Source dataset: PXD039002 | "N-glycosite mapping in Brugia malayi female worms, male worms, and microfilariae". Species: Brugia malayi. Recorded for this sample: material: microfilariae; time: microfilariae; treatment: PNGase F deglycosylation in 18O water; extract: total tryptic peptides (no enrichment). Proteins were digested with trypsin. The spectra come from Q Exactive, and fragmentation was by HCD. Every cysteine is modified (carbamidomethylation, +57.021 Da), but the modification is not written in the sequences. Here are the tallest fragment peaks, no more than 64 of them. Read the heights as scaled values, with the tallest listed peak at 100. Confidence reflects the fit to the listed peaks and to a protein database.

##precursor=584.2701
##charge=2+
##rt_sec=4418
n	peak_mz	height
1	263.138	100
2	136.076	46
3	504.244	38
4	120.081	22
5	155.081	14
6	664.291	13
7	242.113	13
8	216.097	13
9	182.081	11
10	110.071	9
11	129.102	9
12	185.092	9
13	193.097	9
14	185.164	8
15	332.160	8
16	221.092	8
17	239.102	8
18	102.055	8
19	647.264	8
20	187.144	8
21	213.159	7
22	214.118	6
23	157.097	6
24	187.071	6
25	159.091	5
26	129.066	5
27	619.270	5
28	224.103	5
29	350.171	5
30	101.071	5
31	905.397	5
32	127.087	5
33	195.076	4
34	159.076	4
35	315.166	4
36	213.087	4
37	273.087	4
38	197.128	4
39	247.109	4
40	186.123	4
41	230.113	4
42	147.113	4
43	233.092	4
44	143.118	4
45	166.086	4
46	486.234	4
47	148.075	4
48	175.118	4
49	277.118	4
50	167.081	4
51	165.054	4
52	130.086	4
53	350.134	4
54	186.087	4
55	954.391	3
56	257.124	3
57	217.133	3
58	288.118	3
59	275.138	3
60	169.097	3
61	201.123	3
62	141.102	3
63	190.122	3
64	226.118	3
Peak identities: 102.055 Imm-E; 120.081 Imm-F; 127.087 int(PG-CO); 136.076 Imm-Y; 148.075 y1-H2O; 155.081 int(PG); 157.097 int(SP-CO); 159.076 int(GE-CO); 166.086 y1; 167.081 int(SP-H2O); 185.092 int(SP); 186.123 int(NV-CO); 187.071 int(GE); 193.097 a2; 197.128 int(VP); 214.118 int(NV); 216.097 int(TN); 221.092 b2; 224.103 int(PGS-H2O); 242.113 int(PGS); 263.138 y2; 288.118 int(GET); 315.166 int(TNV); 332.160 y3-H2O; 350.134 b3; 350.171 y3; 486.234 y5-H2O; 504.244 y5; 647.264 b6-NH3; 664.291 b6; 905.397 b9
Possible peptides:
- YGETNVPGSPF | 99%
PTMs: none; Formula: C53H74N12O18; Share of listed intensity explained: 71%; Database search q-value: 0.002; Cleavage: one end was not made by the enzyme; Order not shown by the fragments: Y1-G2, T4-V6, P7-G8